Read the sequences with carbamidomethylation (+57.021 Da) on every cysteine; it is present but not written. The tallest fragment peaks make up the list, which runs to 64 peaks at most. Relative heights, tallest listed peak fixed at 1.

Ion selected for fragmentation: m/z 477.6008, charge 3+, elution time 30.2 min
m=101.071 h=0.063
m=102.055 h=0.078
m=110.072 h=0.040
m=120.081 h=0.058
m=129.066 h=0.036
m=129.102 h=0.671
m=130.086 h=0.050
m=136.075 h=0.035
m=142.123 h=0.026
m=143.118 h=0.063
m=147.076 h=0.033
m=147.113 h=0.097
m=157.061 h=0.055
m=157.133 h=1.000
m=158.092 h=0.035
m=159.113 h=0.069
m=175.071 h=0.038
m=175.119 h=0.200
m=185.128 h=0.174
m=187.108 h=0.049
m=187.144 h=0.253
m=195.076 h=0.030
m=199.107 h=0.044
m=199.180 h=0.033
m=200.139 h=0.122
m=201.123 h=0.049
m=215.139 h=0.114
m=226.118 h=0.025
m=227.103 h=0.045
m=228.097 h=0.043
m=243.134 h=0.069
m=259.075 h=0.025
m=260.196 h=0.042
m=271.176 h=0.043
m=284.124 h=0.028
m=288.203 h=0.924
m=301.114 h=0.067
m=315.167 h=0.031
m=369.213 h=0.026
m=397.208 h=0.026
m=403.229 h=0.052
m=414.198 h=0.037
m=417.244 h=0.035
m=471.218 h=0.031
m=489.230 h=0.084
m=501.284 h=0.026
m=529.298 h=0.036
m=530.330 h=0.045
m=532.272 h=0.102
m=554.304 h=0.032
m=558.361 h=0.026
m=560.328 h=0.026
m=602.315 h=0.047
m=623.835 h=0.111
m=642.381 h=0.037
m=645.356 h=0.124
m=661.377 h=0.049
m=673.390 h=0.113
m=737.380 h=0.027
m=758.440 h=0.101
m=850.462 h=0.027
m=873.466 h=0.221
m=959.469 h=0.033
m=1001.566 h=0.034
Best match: AISSAKDIIEDIR
Conf.: secure
Not ruled out: nothing close
Matched intensity: 59% | From protein: 3,4-dihydroxy-2-butanone 4-phosphate synthase (ribBA, B6EI98) | Location: 2-14 | Measured neutral mass: 1429.781 Da
Matched peaks: 157.133 a2 | 288.203 y2 | 873.466 y7 | 175.119 y1 | 185.128 b2 | 645.356 y5 | 200.139 AK internal | 215.139 IE-CO internal | 623.835 y11²⁺ | 532.272 y4 | 758.440 y6 | 102.055 immonium E | 243.134 IE internal | 157.061 SS-H2O internal | 403.229 y3 | 201.123 IS internal | 271.176 y2-NH3 | 175.071 SS internal | 158.092 y1-NH3 | 1001.566 y8 | 147.076 SS-CO internal | 315.167 AKD internal | 501.284 y8²⁺

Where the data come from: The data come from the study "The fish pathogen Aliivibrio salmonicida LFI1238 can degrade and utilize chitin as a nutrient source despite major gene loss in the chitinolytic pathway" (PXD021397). In terms of species, the sample is from Aliivibrio salmonicida LFI1238. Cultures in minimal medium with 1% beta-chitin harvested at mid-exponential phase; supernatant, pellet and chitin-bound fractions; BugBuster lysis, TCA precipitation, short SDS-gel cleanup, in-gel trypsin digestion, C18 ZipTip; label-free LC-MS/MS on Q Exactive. Recorded for this sample: strain: LFI1238; medium: minimal medium with 1% beta-chitin as sole carbon source; time: mid-exponential phase. Protease used: trypsin. Instrument used: Q Exactive. Fragmentation used: HCD.